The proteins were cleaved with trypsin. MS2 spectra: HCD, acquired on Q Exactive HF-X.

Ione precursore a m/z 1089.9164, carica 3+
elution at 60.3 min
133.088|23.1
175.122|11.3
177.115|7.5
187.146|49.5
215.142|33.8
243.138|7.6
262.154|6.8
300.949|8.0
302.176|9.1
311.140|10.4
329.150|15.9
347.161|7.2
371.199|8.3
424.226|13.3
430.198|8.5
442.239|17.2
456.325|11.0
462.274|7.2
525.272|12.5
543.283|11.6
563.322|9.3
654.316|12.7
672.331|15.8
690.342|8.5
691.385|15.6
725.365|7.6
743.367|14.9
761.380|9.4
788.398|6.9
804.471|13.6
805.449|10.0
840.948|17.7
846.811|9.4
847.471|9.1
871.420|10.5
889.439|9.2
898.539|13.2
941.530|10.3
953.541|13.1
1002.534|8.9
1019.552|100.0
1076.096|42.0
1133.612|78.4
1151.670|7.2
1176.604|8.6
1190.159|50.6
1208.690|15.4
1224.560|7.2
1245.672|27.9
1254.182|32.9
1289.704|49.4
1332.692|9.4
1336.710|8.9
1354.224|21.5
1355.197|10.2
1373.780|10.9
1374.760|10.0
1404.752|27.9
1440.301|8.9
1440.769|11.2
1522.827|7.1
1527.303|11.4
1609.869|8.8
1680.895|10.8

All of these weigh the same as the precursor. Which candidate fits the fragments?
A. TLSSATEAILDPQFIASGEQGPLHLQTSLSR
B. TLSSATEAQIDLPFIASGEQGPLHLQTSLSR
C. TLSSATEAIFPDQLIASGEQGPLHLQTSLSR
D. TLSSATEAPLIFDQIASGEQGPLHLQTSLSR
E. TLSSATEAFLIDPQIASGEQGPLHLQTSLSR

Best fit: B

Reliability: very high
Marked peaks:
y19²⁺: 1019.552
y21²⁺: 1133.612
y22²⁺: 1190.159
a2: 187.146
y24²⁺: 1289.704
y20²⁺: 1076.096
b2: 215.142
y23²⁺: 1254.182
y26²⁺: 1404.752
y23-NH3²⁺: 1245.672
y25²⁺: 1354.224
y16²⁺: 840.948
b5-H2O: 442.239
internal-EAQ: 329.150
b7-H2O: 672.331
y6: 691.385
y11: 1208.690
b8-H2O: 743.367
y7: 804.471
b6-H2O: 543.283
y29²⁺: 1527.303
y1: 175.122
y16: 1680.895
b9-H2O: 871.420
internal-EAQ-H2O: 311.140
y8: 941.530
b8: 761.380
y5: 563.322
b9: 889.439
b3: 302.176
b10: 1002.534
y15: 1609.869
internal-TEAQ: 430.198
b7: 690.342
b4-H2O: 371.199
y4: 462.274
y10: 1151.670
internal-SSAT: 347.161
y14: 1522.827
y2: 262.154